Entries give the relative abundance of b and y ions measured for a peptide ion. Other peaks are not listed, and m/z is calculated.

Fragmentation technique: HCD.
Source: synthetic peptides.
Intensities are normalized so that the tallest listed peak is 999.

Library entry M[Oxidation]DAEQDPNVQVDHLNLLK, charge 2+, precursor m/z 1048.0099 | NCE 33
147.113	126	y1+
260.197	106	y2+
263.070	811	b2+
334.107	678	b3+
463.149	295	b4+
487.324	130	y4+
600.408	110	y5+
695.396	109	y12++
706.235	146	b6+
737.467	380	y6+
852.494	240	y7+
951.562	186	y8+
1079.621	245	y9+
1178.689	87	y10+
1292.732	87	y11+
1389.785	999	y12+
1504.812	150	y13+
1632.870	59	y14+

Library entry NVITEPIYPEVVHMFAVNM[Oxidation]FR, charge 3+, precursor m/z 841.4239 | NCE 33
175.119	75	y1+
214.119	999	b2+
322.187	15	y2+
327.203	283	b3+
428.250	76	b4+
557.293	11	b5+
583.266	48	y4+
584.773	54	y9++
634.307	16	y10++
682.334	39	y5+
683.842	23	y11++
748.363	17	y12++
753.371	87	y6+
796.889	386	y13++
878.421	239	y14++
885.450	23	b15++
900.440	192	y7+
934.963	17	y15++
983.489	245	y16++
1031.480	175	y8+
1048.011	13	y17++
1098.534	36	y18++
1155.077	14	y19++
1168.539	282	y9+
1174.576	127	b20++
1204.611	100	y20++
1267.607	144	y10+
1366.676	47	y11+
1495.719	31	y12+
1592.771	352	y13+
1755.835	49	y14+

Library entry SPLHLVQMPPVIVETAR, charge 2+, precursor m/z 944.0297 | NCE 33
175.119	126	y1+
185.092	52	b2+
298.176	34	b3+
347.204	51	y3+
435.235	255	b4+
548.319	305	b5+
575.315	37	y5+
647.388	149	b6+
656.876	25	b12++
775.446	168	b7+
795.445	89	y14++
884.520	60	y8+
906.487	154	b8+
981.573	999	y9+
1112.613	321	y10+
1240.672	459	y11+
1312.745	162	b12+
1339.740	606	y12+
1452.824	312	y13+
1589.883	48	y14+

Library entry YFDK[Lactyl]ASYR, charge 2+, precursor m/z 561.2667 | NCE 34
175.119	125	y1+
311.139	61	b2+
338.182	38	y2+
348.687	19	y5++
406.201	7	y6++
425.214	149	y3+
426.166	28	b3+
474.211	8	b7++
479.735	25	y7++
496.251	300	y4+
626.282	6	b4+
696.367	405	y5+
811.394	999	y6+
958.463	359	y7+

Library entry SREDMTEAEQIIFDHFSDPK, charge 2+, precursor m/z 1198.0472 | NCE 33
147.113	201	y1+
244.166	999	y2+
488.210	315	b4+
730.352	313	y6+
849.341	189	b7+
888.926	181	y15++
992.447	144	y8+
1076.468	304	b18++
1076.481	304	y18++
1177.479	165	b10+
1290.563	190	b11+
1403.647	145	b12+
1665.742	364	b14+